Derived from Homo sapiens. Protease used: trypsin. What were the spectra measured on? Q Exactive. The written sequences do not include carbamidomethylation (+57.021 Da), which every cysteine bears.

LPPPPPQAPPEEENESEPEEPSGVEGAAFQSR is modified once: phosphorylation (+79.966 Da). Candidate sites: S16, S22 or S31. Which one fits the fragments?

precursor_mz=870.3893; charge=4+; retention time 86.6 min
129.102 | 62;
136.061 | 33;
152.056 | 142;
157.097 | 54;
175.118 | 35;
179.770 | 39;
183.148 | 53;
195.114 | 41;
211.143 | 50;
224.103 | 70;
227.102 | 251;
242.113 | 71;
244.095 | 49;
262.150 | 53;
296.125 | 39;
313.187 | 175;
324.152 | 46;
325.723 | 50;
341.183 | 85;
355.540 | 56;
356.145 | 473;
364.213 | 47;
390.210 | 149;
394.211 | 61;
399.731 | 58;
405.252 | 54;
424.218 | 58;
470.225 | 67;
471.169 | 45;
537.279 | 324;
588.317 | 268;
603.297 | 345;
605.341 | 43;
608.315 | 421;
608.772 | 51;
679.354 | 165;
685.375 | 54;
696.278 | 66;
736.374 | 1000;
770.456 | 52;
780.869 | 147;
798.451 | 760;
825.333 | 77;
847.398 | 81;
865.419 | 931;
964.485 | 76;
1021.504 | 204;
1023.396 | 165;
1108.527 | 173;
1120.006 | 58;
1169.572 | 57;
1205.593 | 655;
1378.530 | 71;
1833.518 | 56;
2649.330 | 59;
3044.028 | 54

The site turns out to be S16: LPPPPPQAPPEEENES(ph)EPEEPSGVEGAAFQSR. With the modification on S16 there is a fit to y12^2+ at 603.297, y11 at 1108.527 and y12 at 1205.593; with it on S22 there is not. Placement on S16 fits y7 at 736.374, y8 at 865.419 and y12 at 1205.593; placement on S31 does not.

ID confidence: confident
Annotation: {"736.374": "y7", "865.419": "y8", "798.451": "b8", "1205.593": "y12", "356.145": "int(PEE)", "608.315": "y5", "603.297": "y12^2+", "537.279": "y4", "588.317": "int(PPPPQA)", "227.102": "int(PE)", "1021.504": "y10", "1108.527": "y11", "679.354": "y6", "390.210": "y3", "780.869": "y15^2+", "341.183": "int(PSGV)", "847.398": "y8-H2O", "964.485": "y9", "242.113": "int(PSG)", "224.103": "int(PSG-H2O)", "470.225": "int(PSGVE)", "129.102": "int(GV-CO)", "394.211": "int(PPQA)", "157.097": "int(GV)", "405.252": "b4", "262.150": "y2", "183.148": "a2", "770.456": "a8", "211.143": "b2", "244.095": "int(EN)", "195.114": "int(PP)", "175.118": "y1"}